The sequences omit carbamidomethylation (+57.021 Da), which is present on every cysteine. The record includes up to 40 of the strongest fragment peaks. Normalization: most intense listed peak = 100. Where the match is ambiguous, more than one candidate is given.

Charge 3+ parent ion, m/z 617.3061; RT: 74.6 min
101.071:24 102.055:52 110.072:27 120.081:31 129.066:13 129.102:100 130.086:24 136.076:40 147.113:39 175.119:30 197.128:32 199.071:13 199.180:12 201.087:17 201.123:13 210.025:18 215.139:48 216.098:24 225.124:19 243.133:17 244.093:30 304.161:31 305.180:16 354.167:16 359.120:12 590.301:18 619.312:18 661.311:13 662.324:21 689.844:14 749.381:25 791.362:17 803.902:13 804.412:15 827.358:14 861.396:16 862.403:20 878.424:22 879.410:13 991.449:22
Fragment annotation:
m/z 101.071: imm Q
m/z 102.055: imm E
m/z 129.102: y1-H2O
m/z 130.086: y1-NH3
m/z 147.113: y1
m/z 201.123: y2-NH3
m/z 216.098: a2
m/z 244.093: b2
m/z 305.180: y3
m/z 359.120: b3
m/z 689.844: y12++
m/z 749.381: y7
m/z 803.902: y14++
m/z 861.396: y8-NH3
m/z 878.424: y8
Peptide: NEDLKQMLESNKDSAK
Match probability: 0.90
Modifications: none | Molecular formula: C75H128N22O30S | Monoisotopic mass: 1848.8887 Da | Precursor error: +4.2 ppm | Explained intensity: 44% | Backbone bonds with an ion: 7 of 15 | Measured neutral mass: 1848.896 Da | Order taken from the database: N1-E2, K5-L8, S10-D13, S14-A15

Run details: Sample source (organism): Homo sapiens. Experimental condition: strain: primary erythroid progenitor (CFU-E) cells; material: whole cell lysate; clinical group: healthy donor; treatment: unstimulated, growth factor deprived; method: label-free LC-MS/MS, Q Exactive. Digestion enzyme: trypsin. Fragmentation mode: HCD.